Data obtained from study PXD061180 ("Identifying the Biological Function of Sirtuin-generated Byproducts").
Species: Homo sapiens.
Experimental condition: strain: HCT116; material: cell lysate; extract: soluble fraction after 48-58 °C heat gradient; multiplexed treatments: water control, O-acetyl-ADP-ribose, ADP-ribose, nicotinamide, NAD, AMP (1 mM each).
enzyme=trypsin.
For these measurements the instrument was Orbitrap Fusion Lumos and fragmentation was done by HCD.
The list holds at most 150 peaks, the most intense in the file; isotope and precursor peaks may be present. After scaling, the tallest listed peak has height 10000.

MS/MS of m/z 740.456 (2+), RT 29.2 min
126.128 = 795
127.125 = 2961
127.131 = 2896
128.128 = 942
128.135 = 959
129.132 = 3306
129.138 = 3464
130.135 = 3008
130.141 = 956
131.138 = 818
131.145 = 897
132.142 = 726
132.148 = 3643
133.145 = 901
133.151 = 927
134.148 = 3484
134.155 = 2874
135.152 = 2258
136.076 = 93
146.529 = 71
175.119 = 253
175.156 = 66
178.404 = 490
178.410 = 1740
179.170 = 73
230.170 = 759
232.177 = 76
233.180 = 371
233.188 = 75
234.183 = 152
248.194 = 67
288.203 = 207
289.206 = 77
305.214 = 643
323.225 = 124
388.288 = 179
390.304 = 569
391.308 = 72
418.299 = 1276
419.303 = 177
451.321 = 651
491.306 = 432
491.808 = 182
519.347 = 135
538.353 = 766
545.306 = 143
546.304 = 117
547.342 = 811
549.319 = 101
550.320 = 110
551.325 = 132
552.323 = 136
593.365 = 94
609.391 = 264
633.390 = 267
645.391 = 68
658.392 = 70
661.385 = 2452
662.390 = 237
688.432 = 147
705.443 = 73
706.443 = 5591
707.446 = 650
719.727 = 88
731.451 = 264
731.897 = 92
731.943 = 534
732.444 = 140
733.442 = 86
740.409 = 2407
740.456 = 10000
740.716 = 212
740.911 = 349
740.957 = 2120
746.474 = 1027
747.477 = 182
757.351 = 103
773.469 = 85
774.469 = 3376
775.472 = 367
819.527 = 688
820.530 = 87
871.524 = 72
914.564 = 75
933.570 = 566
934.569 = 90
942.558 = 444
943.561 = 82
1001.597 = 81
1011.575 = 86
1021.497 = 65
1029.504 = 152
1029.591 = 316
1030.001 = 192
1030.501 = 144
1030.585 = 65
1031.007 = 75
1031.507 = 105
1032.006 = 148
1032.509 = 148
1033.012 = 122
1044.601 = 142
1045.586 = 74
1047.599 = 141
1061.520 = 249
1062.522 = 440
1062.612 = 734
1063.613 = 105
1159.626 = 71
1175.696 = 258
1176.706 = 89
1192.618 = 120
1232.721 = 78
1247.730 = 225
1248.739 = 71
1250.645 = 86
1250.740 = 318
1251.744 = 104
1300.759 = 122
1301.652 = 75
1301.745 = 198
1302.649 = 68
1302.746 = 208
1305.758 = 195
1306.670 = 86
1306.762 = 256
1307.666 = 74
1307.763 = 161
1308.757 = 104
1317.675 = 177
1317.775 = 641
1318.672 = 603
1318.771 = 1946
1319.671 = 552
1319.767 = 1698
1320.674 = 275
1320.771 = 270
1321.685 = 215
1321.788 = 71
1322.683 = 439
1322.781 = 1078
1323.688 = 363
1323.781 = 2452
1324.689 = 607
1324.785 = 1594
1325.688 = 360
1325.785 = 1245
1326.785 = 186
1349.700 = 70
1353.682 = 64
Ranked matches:
1. [TMTpro]-LENLPASK[TMTpro] [near certain, 99%]
PTMs: a TMTpro tag on the N-terminus and a TMTpro tag on K8; Elemental formula: C54[13C]14H116N12[15N]4O19; Matched intensity: 71%; Bonds covered: 7 of 7; Protein match: Actin-related protein 2/3 complex subunit 2 (ARPC2, O15144); Location: 99-106; Specificity: one end was not made by the enzyme; Stretches of unproven order: none
Assignments: y1 = 451.321; y2 = 538.353; y3 = 609.391; y4 = 706.443; y5 = 819.527; y6 = 933.570; y7 = 1062.612; b1 = 418.299; b2 = 547.342; b3 = 661.385; b4 = 774.469; b5 = 871.524; b6 = 942.558; b7 = 1029.591; y4-H2O = 688.432; y7-H2O = 1044.601; y7-NH3 = 1045.586; b7-H2O = 1011.575; a1 = 390.304; a2 = 519.347; a3 = 633.390; a4 = 746.474; a6 = 914.564; a7 = 1001.597; precursor-H2O++ = 731.451; precursor-NH3++ = 731.943; precursor++ = 740.456; cleaved tag = 305.214; reporter = 126.128; reporter = 127.125; reporter = 127.131; reporter = 128.128; reporter = 128.135; reporter = 129.132; reporter = 129.138; reporter = 130.135; reporter = 130.141; reporter = 131.138; reporter = 131.145; reporter = 132.142; reporter = 132.148; reporter = 133.145; reporter = 133.151; reporter = 134.148; reporter = 134.155; reporter = 135.152; a1 isotope = 391.308; b1 isotope = 419.303; b3 isotope = 662.390; y4 isotope = 707.446; precursor-NH3++ isotope = 732.444; precursor++ isotope = 740.957; a4 isotope = 747.477; b4 isotope = 775.472; y5 isotope = 820.530; y6 isotope = 934.569; b6 isotope = 943.561; y7 isotope = 1063.613